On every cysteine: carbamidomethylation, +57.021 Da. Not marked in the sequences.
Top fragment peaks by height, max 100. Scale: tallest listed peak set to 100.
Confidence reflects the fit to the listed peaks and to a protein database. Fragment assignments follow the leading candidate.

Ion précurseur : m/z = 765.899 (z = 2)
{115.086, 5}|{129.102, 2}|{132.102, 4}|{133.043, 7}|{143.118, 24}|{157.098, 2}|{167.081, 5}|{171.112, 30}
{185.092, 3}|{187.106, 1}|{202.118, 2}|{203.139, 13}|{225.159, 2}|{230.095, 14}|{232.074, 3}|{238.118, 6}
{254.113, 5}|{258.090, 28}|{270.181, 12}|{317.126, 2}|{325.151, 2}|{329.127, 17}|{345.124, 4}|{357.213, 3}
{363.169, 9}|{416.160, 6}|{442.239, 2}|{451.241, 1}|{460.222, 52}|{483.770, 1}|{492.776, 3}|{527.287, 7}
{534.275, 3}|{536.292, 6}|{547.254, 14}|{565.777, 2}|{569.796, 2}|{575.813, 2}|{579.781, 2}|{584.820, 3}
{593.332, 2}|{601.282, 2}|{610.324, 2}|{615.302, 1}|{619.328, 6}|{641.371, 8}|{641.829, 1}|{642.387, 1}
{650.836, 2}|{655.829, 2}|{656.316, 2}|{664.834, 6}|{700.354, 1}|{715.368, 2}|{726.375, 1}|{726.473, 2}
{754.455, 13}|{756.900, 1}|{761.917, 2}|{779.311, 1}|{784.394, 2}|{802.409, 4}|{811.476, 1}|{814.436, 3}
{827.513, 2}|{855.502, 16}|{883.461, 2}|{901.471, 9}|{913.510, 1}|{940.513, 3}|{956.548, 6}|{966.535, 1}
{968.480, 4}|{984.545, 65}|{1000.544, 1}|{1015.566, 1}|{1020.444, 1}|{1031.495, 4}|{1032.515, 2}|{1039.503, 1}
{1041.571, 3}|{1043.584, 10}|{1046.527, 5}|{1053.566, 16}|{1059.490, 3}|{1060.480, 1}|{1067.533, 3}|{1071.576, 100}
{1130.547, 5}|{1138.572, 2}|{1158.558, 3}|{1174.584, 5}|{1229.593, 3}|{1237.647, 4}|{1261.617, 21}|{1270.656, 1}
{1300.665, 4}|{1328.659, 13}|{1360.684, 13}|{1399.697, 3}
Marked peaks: {"132.10": "y1", "203.14": "y2", "363.17": "y3", "460.22": "y4", "547.25": "y5", "1046.53": "y9", "1174.58": "y10", "1261.62": "y11", "1360.68": "y12", "171.11": "b2", "270.18": "b3", "357.21": "b4", "641.37": "b6", "754.46": "b7", "855.50": "b8", "984.55": "b9", "492.78": "b9²⁺", "1071.58": "b10", "536.29": "b10²⁺", "584.82": "b11²⁺", "1328.66": "b12", "664.83": "b12²⁺", "1399.70": "b13", "700.35": "b13²⁺", "966.54": "b9-H2O", "483.77": "b9-H2O²⁺", "1053.57": "b10-H2O", "527.29": "b10-H2O²⁺", "575.81": "b11-H2O²⁺", "655.83": "b12-H2O²⁺", "656.32": "b12-NH3²⁺", "143.12": "a2", "827.51": "a8", "956.55": "a9", "1043.58": "a10", "1300.67": "a12", "756.90": "precursor-H2O²⁺", "157.10": "int SP-CO", "167.08": "int SP-H2O", "185.09": "int SP", "187.11": "int VS", "230.10": "int PC-CO", "232.07": "int CA", "258.09": "int PC", "329.13": "int PCA", "345.12": "int SPC", "416.16": "int SPCA", "133.04": "C(cam) immonium"}
Likeliest peptide: AVVSQRLTESPCAL [0.99]
PTMs: only the fixed ones
Calculated monoisotopic mass: 1529.7872 Da
Bond coverage: 12 of 13
Protein match: Endoplasmin (HSP90B1, P14625)
Location: 634-647
Organism: Homo sapiens

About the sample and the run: The biological material was derived from Homo sapiens. The spectra were recorded with HCD fragmentation.